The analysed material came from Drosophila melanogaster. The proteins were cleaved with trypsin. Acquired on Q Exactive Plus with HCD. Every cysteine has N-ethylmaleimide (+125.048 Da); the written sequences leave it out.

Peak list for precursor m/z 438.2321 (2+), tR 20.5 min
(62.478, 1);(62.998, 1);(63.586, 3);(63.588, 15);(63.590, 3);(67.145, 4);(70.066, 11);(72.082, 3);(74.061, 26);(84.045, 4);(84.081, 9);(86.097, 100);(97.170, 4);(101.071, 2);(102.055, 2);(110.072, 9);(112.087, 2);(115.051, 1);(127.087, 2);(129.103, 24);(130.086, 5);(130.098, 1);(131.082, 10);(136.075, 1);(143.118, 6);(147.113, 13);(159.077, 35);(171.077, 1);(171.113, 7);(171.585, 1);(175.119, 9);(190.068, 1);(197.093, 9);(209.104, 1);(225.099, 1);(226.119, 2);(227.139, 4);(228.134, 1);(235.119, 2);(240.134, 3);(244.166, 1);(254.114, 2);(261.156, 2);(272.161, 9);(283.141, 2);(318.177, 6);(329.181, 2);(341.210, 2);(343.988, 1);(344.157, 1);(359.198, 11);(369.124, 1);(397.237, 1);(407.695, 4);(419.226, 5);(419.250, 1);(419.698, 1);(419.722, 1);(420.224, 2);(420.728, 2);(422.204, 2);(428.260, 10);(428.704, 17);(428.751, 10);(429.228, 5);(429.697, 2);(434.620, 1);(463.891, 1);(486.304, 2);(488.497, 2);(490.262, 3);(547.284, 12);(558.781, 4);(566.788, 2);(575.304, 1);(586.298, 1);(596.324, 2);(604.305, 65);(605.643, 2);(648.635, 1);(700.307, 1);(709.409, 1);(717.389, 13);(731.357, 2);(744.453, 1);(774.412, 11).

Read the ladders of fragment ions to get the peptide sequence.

At charge 2+, a precursor m/z of 438.2321 gives a neutral mass of 874.450 Da.

With water plus a proton (19.018) as the starting point, the y ladder from the C-terminus reads:
y1 147.113: +128.095 = K
y2 261.156: +114.043 = N
y3 318.177: +57.021 = G
y4 419.226: +101.049 = T
y5 490.262: +71.036 = A
y6 547.284: +57.022 = G
y7 604.305: +57.021 = G
y8 717.389: +113.084 = L/I
y9 774.412: +57.023 = G
Last y -> MH+ (whole peptide): 101.04 = T

b ladder (N-terminus first), start = proton (1.007):
b2 159.077: +158.070 = a gap consistent with A + S, or G + T
b3 272.161: +113.084 = L/I
b4 329.181: +57.020 = G

The matched sequence, TGLGGATGNK, has a theoretical mass of 874.451 Da. Telling L from I takes more than these masses.

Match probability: 99%
Peak identities: y_1 (147.113); y_2 (261.156); y_3 (318.177); y_4 (419.226); y_5 (490.262); y_6 (547.284); y_7 (604.305); y_8 (717.389); y_8++ (359.198); y_9 (774.412); b_2 (159.077); b_3 (272.161); b_4 (329.181); y_1-H2O (129.103); y_1-NH3 (130.086); y_7-H2O (586.298); a_1 (74.061); a_2 (131.082); a_3 (244.166); prec-H2O++ (429.228); GG internal (115.051); GL-CO internal (143.118); GL internal (171.113); GLG internal (228.134); ATGN internal (344.157); immonium K-NH3 (84.081); immonium L/I (86.097)